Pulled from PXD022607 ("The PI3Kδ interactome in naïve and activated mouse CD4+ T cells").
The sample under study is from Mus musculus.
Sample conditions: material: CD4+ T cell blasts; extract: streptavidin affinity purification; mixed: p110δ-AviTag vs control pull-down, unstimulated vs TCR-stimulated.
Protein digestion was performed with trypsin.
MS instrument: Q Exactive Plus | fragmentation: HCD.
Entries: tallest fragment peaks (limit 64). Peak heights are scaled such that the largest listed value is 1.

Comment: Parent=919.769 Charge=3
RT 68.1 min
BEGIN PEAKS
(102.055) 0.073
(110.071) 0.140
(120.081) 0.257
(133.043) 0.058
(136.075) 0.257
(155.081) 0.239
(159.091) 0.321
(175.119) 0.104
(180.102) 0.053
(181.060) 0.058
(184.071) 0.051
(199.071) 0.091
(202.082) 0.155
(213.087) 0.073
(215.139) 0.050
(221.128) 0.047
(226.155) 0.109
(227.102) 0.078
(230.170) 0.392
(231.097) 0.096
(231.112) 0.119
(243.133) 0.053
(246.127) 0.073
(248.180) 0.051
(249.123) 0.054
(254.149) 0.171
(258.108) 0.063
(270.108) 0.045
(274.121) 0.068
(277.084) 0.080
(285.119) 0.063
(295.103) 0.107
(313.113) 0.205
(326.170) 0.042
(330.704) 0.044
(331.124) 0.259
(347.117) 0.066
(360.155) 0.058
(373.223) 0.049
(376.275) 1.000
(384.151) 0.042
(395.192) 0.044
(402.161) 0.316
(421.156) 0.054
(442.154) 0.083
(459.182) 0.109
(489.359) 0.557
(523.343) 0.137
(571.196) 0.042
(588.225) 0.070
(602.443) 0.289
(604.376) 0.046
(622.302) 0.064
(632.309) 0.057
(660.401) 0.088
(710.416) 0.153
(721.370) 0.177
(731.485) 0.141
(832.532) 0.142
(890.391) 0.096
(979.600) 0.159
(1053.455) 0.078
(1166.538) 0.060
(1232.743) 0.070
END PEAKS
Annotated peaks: [(376.275, "y1 +K(+229.16)"), (489.359, "y2 +I"), (602.443, "y3 +L"), (731.485, "y4 +E"), (832.532, "y5 +T"), (979.600, "y6 +F"), (1232.743, "y9 +PGV"), (331.124, "b3 +(+42.01)-SSN"), (402.161, "b4 +A"), (459.182, "b5 +G"), (588.225, "b6 +E"), (199.071, "b2-18"), (313.113, "b3-18"), (384.151, "b4-18"), (442.154, "b5-17"), (571.196, "b6-17"), (102.055, "a1"), (155.081, "PG internal"), (184.071, "SN-18 internal"), (202.082, "SN internal"), (213.087, "DP internal"), (215.139, "EL-28 internal"), (221.128, "FT-28 internal"), (231.097, "TE internal"), (231.112, "FT-18 internal"), (243.133, "EL internal"), (246.127, "C(+57.02)L-28 internal"), (249.123, "FT internal"), (254.149, "PGV internal"), (258.108, "AGE internal"), (270.108, "DPG internal"), (274.121, "C(+57.02)L internal"), (277.084, "M(+15.99)E internal"), (347.117, "WC(+57.02) internal"), (421.156, "C(+57.02)LM(+15.99) internal"), (120.081, "immonium F"), (133.043, "immonium C(cam)"), (159.091, "immonium W"), (230.170, "cleaved tag")]
ID: (+42.01)-SSNAGEWC(+57.02)LM(+15.99)ESDPGVFTELIK(+229.16)
P(correct): 99%
Alternative assignments: n/a
Chemical formula: C117[13C]4H186N27[15N]O41S2 | Calculated mass: 2756.2876 Da | Intensity explained: 74% | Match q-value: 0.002 | Taxon: Mus musculus | Neutral mass: 2756.285 Da | Residues whose order the peaks leave open: S1-N3, W7-D13, P14-V16